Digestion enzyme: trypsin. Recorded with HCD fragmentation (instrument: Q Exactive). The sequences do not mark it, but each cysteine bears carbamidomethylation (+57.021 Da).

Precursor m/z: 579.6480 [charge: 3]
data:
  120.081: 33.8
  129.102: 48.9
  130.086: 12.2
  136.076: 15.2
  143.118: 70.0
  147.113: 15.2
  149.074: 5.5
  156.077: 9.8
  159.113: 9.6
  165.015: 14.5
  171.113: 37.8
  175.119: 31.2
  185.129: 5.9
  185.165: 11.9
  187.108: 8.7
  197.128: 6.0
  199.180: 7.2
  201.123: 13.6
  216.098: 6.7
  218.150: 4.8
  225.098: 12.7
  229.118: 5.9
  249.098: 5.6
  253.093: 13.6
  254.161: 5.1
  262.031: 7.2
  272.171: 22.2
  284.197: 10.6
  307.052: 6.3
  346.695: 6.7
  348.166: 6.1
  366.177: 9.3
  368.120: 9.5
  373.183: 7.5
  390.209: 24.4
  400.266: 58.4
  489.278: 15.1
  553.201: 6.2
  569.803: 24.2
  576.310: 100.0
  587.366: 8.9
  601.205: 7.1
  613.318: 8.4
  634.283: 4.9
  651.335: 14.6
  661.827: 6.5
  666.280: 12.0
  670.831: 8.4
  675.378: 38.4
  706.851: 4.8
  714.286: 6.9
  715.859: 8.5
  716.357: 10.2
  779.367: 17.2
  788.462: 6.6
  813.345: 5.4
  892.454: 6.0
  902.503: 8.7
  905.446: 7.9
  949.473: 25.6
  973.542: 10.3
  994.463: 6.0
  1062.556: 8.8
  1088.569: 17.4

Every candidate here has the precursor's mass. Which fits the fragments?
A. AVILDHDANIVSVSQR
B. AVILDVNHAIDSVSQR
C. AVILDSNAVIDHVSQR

Best fit: A

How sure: confident, 99%
Explained peaks: 175.119 y1; 390.209 y3; 489.278 y4; 576.310 y5; 675.378 y6; 788.462 y7; 902.503 y8; 973.542 y9; 1088.569 y10; 613.318 y11 2+; 670.831 y12 2+; 171.113 b2; 284.197 b3; 949.473 b9; 1062.556 b10; 373.183 y3-NH3; 661.827 y12-H2O 2+; 143.118 a2; 159.113 int(VS-CO); 187.108 int(VS); 201.123 int(LD-CO); 216.098 int(SQ); 225.098 int(DH-CO); 229.118 int(LD); 253.093 int(DH); 366.177 int(LDH); 368.120 int(DHD)